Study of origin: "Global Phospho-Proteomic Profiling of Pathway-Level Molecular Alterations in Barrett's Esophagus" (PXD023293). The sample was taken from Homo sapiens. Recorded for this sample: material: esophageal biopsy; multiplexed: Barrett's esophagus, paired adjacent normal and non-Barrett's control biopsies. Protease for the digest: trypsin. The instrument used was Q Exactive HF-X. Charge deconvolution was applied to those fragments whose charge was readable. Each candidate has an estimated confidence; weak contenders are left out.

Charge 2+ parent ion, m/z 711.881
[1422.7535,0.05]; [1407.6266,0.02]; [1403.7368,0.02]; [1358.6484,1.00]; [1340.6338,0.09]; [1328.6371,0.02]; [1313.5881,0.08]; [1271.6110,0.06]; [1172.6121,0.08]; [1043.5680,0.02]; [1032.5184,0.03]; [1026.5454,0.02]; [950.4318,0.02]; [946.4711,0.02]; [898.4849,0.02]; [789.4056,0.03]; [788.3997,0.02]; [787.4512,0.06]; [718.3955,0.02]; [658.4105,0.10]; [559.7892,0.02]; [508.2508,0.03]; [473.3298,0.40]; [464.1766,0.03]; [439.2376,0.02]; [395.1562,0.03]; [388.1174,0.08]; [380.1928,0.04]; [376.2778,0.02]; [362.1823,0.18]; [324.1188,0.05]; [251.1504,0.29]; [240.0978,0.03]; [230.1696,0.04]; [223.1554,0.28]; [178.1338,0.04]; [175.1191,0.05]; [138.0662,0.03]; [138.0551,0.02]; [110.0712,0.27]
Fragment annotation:
- y2+, 473.3298
- b2+, 251.1504
- a2+, 223.1554
- imm H, 110.0712
- b3-H2O+, 362.1823
- y4+, 658.4105
- y8+, 1172.6121
- y5+, 787.4512
- precursor+, 1422.7535
- whole tag, 230.1696
- b3+, 380.1928
- b4+, 508.2508
- y6-NH3+, 898.4849
- y1+, 376.2778
- y7+, 1043.5680
- y7-NH3+, 1026.5454
- b8+, 950.4318
Likeliest peptide: HLEQQEGQPK(+229.16) (prob. 0.99)
Elemental formula: C58[13C]4H100N17[15N]O20
Share of listed intensity explained: 51%
Organism: Homo sapiens